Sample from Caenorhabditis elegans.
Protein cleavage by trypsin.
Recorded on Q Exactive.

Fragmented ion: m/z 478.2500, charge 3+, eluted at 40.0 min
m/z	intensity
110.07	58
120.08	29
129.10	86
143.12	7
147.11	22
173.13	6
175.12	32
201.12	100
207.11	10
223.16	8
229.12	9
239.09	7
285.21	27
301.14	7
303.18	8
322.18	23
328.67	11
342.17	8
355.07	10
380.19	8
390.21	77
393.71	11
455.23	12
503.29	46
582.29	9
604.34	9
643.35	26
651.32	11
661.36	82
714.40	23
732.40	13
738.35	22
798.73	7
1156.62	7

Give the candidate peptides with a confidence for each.
DIKDQTAGTLSQR 99%

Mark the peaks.
y1 at 175.12, a2 at 201.12, b2 at 229.12, y2 at 303.18, y6-H2O 2+ at 322.18, b6-H2O 2+ at 342.17, y3 at 390.21, y4 at 503.29, b5-H2O at 582.29, y5 at 604.34, y6-H2O at 643.35, y6 at 661.36, y7-H2O at 714.40, y7 at 732.40

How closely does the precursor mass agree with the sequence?
The calculated m/z equals 478.2512; accordingly, the error equals -2.5 ppm.

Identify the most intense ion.
What appears at m/z 201.12 is a2, namely the first 2 residues (DI), charge 1+, minus CO.

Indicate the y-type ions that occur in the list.
y1, y2, y3, y4, y5, y6 and y7.